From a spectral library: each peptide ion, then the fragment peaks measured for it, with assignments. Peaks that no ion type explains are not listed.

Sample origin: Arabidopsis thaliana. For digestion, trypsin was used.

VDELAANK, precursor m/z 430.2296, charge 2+
147.112=0.155 "y1"
185.128=0.022 "internal LA"
187.107=0.266 "a2"
215.102=0.369 "b2"
215.139=0.092 "internal EL-28"
217.081=0.055 "internal DE-28"
243.135=0.033 "internal EL"
244.129=0.099 "y2-17"
245.076=0.271 "internal DE"
257.124=0.023 "internal AAN"
261.154=0.311 "y2"
332.192=0.302 "y3"
344.145=0.123 "b3"
358.160=0.166 "internal DEL"
403.226=0.433 "y4"
516.314=0.337 "y5"
627.343=0.058 "y6-18"
645.354=0.434 "y6"
760.382=1.000 "y7"
Confidence in the match: secure, 99%

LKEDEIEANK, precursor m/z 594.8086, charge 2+
147.112=0.149 "y1"
227.065=0.025 "internal ED-18"
242.185=0.184 "b2"
245.076=0.033 "internal ED"
261.155=0.135 "y2"
315.167=0.029 "y3-17"
332.192=0.183 "y3"
358.159=0.024 "internal DEI"
371.228=0.115 "b3"
373.168=0.027 "internal KED"
374.120=0.054 "internal EDE"
461.235=0.142 "y4"
487.205=0.040 "internal EDEI"
529.748=0.081 "y9-17(2+)"
538.266=0.360 "y9(2+)"
574.318=0.135 "y5"
615.299=0.033 "b5"
703.360=0.126 "y6"
818.388=0.278 "y7"
929.418=0.218 "y8-18"
947.426=1.000 "y8"
1075.523=0.034 "y9"
Confidence in the match: secure, 99%

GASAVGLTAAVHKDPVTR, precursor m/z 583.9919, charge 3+
159.077=0.123 "internal AS"
175.118=0.263 "y1"
197.127=0.146 "internal PV"
198.087=0.296 "b3-18"
201.123=0.054 "internal VT"
215.138=0.409 "internal LT"
216.097=0.113 "b3"
269.123=0.268 "b4-18"
287.134=0.110 "b4"
368.191=0.064 "b5-18"
426.736=0.070 "y7(2+)"
472.286=0.807 "y4"
476.271=0.057 "y8(2+)"
547.307=0.109 "y10(2+)"
587.313=0.114 "y5"
597.829=0.278 "y11(2+)"
654.373=0.159 "y12(2+)"
682.884=1.000 "y13(2+)"
715.408=0.149 "y6"
732.418=0.533 "y14(2+)"
811.451=0.070 "y16(2+)"
852.469=0.424 "y7"
951.533=0.099 "y8"
1022.571=0.053 "y9"
Confidence in the match: secure, 99%

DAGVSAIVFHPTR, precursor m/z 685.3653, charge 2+
159.077=0.127 "a2"
175.118=0.069 "y1"
187.071=0.206 "b2"
235.116=0.014 "internal HP"
244.094=0.403 "b3"
272.161=0.016 "internal SAI"
285.134=0.011 "internal FH"
315.164=0.133 "a4"
325.150=0.014 "b4-18"
343.159=0.082 "b4"
356.192=0.017 "y3-17"
373.217=0.268 "y3"
384.199=0.026 "internal VFH"
412.180=0.022 "b5-18"
483.218=0.055 "b6-18"
501.229=0.068 "b6"
510.276=0.159 "y4"
514.285=0.051 "y9(2+)"
614.308=0.072 "b7"
657.342=0.320 "y5"
756.412=0.524 "y6"
869.495=0.325 "y7"
940.532=0.294 "y8"
1010.547=0.019 "y9-17"
1027.564=1.000 "y9"
1183.660=0.028 "y11"
Confidence in the match: secure, 99%

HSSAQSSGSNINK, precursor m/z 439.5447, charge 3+
225.099=0.558 "b2"
261.156=0.268 "y2"
294.120=0.219 "b3-18"
312.134=0.239 "b3"
365.156=0.238 "b4-18"
374.241=0.200 "y3"
383.169=0.967 "b4"
511.228=0.719 "b5"
632.338=1.000 "y6"
Confidence in the match: secure, 99%